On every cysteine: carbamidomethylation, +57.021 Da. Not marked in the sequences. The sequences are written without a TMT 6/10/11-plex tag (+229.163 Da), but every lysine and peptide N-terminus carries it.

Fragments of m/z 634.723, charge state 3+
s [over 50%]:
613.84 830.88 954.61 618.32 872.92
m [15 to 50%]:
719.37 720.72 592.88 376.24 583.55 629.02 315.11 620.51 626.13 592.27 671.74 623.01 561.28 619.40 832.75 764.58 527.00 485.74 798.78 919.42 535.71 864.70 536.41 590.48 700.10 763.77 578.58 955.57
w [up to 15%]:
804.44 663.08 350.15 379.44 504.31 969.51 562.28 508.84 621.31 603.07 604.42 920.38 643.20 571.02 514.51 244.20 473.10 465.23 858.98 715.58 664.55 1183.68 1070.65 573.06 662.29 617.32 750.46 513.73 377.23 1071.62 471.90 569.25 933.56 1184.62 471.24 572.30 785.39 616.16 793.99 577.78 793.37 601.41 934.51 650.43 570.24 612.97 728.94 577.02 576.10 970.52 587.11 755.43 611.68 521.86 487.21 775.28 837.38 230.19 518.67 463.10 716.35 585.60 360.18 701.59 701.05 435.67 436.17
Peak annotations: [(376.24, "y1"), (504.31, "y2"), (561.28, "y3"), (618.32, "y4"), (719.37, "y5"), (360.18, "y5++"), (933.56, "y7"), (379.44, "b4++"), (969.51, "b6"), (485.74, "b6++"), (1070.65, "b7"), (535.71, "b7++"), (1183.68, "b8"), (592.27, "b8++"), (700.10, "b11++"), (763.77, "b12++"), (527.00, "b7-H2O++"), (583.55, "b8-H2O++"), (471.24, "a2"), (315.11, "a1 or b3++"), (629.02, "parent-H2O+++"), (377.23, "y1 isotope"), (562.28, "y3 isotope"), (619.40, "y4 isotope"), (970.52, "b6 isotope"), (1184.62, "b8 isotope")]
ID: LREELVTLTGGQK
Certainty: near certain, 99%
Formula: C78[13C]8H150N20[15N]2O25 | Calculated monoisotopic mass: 1901.1352 Da | Share of listed intensity explained: 33% | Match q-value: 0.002 | From protein: Oxygen-insensitive NADPH nitroreductase (nfsA, P17117) | Location: 56-68 | Species: Escherichia coli | Specificity: one end was not made by the enzyme | Residues the ladder does not order: L1-E4, L5-V6

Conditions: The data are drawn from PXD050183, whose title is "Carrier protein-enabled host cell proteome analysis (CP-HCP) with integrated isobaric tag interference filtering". Material from Escherichia coli was analysed. Sample conditions: strain: DH5-alpha; material: cell lysate digest; medium: LB broth. Digestion enzyme: trypsin. Fragmentation: CID; instrument: Orbitrap Fusion. Fragment masses are of low resolution, good to about 0.5 m/z.